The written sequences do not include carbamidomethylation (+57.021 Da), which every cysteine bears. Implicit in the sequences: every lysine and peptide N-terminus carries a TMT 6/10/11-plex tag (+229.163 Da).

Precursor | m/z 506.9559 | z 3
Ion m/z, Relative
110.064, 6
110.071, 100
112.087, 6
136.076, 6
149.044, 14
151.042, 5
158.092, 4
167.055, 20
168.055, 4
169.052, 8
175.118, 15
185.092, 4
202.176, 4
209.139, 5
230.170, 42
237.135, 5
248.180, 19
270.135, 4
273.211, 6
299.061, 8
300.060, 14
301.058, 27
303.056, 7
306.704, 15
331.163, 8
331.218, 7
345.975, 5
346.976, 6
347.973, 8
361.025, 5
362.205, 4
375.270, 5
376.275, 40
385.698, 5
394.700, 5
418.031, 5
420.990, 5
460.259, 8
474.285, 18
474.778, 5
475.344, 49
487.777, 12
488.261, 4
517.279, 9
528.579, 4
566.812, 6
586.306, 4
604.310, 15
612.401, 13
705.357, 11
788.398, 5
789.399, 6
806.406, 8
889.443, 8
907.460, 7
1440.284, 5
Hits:
#1 TEGSTTTHVK (99%)
Modified residues: only the fixed ones | Molecular formula: C59[13C]8H113N15[15N]2O22 | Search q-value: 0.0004 | Precursor neutral mass: 1517.846 Da | Order taken from the database: none
Peaks accounted for: {"y1 +K": 376.28, "y2 +V": 475.34, "y3 +H": 612.40, "y3++": 306.70, "b1 +T": 331.22, "b2 +E": 460.26, "b3 +G": 517.28, "b4 +S": 604.31, "b5 +T": 705.36, "b6 +T": 806.41, "b7 +T": 907.46, "b4-H2O": 586.31, "b6-H2O": 788.40, "b7-H2O": 889.44, "internal-HV-CO": 209.14, "internal-HV": 237.14, "Imm-H": 110.07, "cleaved tag": 230.17}

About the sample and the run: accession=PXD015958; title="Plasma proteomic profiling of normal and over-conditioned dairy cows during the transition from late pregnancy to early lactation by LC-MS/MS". Sample species: Bos taurus. Recorded for this sample: strain: Holstein; material: blood plasma. The protease here was trypsin. Spectrometer: Q Exactive Plus.